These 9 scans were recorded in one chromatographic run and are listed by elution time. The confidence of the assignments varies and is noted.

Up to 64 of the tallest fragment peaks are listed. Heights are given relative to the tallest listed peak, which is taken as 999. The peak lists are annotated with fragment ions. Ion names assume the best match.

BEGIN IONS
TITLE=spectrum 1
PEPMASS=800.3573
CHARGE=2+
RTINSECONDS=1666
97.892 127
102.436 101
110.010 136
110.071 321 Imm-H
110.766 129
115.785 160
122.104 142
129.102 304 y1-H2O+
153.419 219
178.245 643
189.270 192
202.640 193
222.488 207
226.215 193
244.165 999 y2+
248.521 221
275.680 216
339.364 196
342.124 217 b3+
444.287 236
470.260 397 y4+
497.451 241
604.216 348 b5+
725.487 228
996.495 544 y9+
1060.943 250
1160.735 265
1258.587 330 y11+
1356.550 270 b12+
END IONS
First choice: M(ox)GHFDPESVNPEPK, fair, 80%

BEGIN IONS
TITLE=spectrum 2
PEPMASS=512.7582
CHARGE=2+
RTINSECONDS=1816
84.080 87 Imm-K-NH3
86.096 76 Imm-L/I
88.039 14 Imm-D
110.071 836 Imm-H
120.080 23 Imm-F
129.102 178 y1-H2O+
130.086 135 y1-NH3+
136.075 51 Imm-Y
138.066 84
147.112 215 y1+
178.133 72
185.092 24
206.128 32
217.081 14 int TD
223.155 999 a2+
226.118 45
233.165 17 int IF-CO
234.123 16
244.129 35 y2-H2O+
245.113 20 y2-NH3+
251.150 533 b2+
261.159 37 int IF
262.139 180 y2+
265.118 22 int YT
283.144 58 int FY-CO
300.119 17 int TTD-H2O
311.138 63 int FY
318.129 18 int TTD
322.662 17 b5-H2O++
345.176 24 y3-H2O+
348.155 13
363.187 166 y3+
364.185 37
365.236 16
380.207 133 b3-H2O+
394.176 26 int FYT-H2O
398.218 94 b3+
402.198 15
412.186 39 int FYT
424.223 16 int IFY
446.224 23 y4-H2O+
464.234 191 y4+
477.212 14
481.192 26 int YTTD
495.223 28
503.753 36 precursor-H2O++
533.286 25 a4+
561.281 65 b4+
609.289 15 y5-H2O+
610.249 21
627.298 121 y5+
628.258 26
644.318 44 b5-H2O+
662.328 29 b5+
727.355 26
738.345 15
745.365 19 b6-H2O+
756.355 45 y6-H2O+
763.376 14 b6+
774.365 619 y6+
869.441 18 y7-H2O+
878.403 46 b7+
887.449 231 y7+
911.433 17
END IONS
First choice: HIFYTTDK, firm, 99%
Specificity: one end was not made by the enzyme

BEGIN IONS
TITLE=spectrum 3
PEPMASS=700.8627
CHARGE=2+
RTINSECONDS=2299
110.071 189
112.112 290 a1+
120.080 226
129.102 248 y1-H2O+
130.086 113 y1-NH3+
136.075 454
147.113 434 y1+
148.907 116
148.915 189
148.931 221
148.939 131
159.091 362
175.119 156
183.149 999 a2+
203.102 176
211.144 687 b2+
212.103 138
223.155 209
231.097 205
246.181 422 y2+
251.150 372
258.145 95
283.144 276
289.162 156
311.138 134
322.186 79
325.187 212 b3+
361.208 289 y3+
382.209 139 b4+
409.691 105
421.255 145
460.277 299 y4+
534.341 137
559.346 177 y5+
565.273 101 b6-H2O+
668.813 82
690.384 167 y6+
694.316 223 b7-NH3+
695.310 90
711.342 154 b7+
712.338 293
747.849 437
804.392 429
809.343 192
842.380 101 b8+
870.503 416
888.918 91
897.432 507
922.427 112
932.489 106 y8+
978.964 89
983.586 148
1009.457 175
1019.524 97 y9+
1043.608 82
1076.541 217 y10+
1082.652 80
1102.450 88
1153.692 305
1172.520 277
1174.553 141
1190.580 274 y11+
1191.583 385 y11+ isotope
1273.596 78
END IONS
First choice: (+26)-LANGSNQMVVDVK, good, 85%

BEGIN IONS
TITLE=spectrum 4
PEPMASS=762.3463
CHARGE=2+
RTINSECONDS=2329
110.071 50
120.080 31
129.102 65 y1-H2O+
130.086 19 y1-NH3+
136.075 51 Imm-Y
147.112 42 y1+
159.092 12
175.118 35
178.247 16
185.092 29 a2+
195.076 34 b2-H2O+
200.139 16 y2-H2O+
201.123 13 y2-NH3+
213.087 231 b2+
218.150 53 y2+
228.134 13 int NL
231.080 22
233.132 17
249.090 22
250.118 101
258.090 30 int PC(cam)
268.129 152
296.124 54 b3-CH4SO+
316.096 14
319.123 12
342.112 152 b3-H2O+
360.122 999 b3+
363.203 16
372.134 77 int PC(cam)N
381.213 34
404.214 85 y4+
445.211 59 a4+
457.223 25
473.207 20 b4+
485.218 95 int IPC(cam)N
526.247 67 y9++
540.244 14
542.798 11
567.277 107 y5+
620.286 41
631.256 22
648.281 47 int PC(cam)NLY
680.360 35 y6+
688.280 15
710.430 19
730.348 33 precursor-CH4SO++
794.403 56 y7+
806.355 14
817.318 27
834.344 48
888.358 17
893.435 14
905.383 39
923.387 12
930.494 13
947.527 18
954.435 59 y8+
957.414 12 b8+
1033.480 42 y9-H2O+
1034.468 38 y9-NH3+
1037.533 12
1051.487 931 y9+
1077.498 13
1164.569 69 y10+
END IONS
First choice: (+26)-EGM(ox)IPC(cam)NLYGEAK, good, 90%

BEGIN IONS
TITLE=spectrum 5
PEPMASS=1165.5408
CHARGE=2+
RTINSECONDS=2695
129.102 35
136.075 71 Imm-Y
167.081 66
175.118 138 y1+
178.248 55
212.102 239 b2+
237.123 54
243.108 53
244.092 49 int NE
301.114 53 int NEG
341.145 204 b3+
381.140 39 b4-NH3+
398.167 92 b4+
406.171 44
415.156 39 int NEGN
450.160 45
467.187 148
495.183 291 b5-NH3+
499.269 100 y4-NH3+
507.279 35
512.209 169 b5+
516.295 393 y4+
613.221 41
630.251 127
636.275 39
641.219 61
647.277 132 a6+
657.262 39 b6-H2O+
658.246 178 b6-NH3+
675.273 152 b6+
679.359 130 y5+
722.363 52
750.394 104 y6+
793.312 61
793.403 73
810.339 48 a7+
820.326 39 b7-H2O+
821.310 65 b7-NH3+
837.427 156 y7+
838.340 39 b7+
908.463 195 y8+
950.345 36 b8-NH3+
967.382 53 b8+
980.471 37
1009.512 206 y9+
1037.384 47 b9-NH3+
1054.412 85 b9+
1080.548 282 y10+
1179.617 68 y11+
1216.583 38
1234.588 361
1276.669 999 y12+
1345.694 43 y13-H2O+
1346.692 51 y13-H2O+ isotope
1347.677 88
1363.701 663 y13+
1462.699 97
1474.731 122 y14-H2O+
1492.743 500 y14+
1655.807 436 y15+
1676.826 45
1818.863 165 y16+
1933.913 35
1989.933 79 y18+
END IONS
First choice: PNEGNYYESPVATASAYPLMR, firm, 98%

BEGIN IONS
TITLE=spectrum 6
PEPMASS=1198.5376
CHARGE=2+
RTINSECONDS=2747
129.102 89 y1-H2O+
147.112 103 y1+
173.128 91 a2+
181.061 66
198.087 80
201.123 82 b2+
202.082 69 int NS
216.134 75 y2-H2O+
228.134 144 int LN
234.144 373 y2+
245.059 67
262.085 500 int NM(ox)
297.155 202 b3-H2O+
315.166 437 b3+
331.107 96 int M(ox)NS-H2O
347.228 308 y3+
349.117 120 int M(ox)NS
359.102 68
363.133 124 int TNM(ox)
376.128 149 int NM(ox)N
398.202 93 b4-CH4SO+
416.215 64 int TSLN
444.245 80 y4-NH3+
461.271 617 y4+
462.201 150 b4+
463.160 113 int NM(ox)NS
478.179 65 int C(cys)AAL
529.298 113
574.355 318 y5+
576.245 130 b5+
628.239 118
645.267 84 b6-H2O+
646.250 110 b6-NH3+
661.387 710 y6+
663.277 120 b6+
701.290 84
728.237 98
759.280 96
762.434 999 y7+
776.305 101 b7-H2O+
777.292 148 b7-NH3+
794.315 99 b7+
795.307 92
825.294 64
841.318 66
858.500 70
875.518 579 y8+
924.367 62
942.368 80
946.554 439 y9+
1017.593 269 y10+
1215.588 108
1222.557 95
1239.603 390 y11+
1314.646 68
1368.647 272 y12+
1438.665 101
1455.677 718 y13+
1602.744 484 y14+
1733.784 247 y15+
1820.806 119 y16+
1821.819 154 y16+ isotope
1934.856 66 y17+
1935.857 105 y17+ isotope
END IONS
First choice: VTNM(ox)NSMFSEC(cys)AALTSLNLSK, good, 90%

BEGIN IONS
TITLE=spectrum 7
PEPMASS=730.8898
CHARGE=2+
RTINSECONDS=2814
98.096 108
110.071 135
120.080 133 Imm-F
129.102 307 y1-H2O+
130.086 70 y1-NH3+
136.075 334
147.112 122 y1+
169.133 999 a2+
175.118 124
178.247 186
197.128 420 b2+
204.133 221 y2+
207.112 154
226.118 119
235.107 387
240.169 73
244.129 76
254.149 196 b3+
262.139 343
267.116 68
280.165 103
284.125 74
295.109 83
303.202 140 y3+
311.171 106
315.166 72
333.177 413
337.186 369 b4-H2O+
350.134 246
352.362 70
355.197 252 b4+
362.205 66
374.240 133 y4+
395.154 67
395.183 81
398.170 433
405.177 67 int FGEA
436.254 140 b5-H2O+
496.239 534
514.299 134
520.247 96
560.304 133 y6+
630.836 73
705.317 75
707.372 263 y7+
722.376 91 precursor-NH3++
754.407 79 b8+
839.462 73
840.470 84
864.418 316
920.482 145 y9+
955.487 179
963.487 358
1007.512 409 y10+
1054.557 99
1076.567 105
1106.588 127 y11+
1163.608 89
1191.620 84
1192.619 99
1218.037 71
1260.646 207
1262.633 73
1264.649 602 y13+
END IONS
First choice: (+26)-AVGTVSNVFGEAVGK, fair, 80%

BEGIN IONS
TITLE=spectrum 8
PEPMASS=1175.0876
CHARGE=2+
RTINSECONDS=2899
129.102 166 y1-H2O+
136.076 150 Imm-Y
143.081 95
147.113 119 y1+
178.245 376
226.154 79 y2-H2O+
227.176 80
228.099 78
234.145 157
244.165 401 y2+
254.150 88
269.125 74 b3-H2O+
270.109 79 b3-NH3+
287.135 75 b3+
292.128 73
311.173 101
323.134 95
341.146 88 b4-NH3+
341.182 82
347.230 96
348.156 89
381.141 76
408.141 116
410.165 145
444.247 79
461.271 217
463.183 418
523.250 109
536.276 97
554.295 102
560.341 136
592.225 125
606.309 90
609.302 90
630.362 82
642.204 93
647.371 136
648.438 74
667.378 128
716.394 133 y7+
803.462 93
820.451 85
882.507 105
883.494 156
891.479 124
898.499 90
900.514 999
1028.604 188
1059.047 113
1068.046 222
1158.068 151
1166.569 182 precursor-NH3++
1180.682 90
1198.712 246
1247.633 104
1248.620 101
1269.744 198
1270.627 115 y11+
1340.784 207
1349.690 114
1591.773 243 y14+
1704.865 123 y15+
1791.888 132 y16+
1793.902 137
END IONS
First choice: QASASLSLGTYYQ(deam)YVSGQSIPK, good, 85%

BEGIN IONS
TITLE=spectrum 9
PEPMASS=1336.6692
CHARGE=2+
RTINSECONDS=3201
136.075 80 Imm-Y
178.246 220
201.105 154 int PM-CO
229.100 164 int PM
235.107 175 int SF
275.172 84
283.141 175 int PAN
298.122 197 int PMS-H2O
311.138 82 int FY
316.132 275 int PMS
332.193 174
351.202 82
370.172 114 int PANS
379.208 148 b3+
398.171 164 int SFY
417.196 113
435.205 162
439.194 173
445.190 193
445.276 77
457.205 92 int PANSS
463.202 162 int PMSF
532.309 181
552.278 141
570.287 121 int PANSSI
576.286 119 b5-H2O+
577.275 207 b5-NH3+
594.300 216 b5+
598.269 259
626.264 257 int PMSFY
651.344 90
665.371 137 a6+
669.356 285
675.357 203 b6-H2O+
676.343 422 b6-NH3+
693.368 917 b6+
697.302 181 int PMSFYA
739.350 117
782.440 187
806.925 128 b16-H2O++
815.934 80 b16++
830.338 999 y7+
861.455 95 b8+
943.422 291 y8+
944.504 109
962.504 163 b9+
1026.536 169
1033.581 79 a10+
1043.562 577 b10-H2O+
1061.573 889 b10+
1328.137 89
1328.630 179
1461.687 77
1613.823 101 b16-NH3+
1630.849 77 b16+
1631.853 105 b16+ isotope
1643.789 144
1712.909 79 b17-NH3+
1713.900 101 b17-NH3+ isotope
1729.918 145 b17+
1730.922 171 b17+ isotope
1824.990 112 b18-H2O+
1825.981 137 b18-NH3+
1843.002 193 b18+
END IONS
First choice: QLHSQVPATVPANSSIVLPMSFYAD, good, 90%
Specificity: one end was not made by the enzyme

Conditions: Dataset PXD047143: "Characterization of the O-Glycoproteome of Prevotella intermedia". Organism: Prevotella intermedia ATCC 25611 = DSM 20706. Experimental condition: strain: ATCC 25611. Enzymatic digestion was performed using trypsin. Which instrument? Orbitrap Fusion Lumos.